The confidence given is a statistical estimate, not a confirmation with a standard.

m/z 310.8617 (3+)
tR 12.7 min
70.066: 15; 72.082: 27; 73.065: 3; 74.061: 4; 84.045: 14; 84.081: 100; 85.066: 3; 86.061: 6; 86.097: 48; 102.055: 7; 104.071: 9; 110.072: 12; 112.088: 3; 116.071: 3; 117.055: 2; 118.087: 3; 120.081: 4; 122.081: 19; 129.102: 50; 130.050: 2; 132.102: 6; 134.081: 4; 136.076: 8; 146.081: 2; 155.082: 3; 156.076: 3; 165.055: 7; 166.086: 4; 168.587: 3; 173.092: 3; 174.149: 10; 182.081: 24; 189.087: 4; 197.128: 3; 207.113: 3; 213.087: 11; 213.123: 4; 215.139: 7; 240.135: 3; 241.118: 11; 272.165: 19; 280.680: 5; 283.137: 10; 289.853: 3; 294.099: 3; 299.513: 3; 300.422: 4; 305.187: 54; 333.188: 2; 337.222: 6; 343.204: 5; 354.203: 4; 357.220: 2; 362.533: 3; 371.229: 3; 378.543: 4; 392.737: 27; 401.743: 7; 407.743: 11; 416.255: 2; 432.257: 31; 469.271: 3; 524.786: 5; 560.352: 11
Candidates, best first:
1) KEIKGRTV (confident)
Elemental formula: C40H75N13O12; Monoisotopic mass: 929.5658 Da; Precursor error: -2.7 ppm; Share of listed intensity explained: 56%; Cleavages seen: 5 of 7; Protein's organism: Homo sapiens; Precursor neutral mass: 929.563 Da
What each peak is: 118.087: y_1 | 432.257: y_4 | 560.352: y_5 | 280.680: y_5 2+ | 337.222: y_6 2+ | 401.743: y_7 2+ | 371.229: b_3 | 272.165: y_5-NH3 2+ | 392.737: y_7-H2O 2+ | 240.135: b_2-H2O | 241.118: b_2-NH3 | 354.203: b_3-NH3 | 305.187: parent-NH3 3+ | 72.082: immonium V | 74.061: immonium T | 84.045: immonium E-H2O | 84.081: immonium K-NH3 | 86.097: immonium L/I | 102.055: immonium E | 112.088: immonium R-NH3

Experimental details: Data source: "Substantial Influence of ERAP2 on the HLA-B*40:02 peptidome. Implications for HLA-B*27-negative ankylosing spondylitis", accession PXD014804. Species: Homo sapiens. Experimental condition: strain: HMy2.C1R transfected with HLA-B*40:02; material: B lymphoblastoid cells; extract: HLA class I-bound peptides (W6/32 immunoaffinity, acid elution). Protease: none. Measured on Q Exactive (HCD).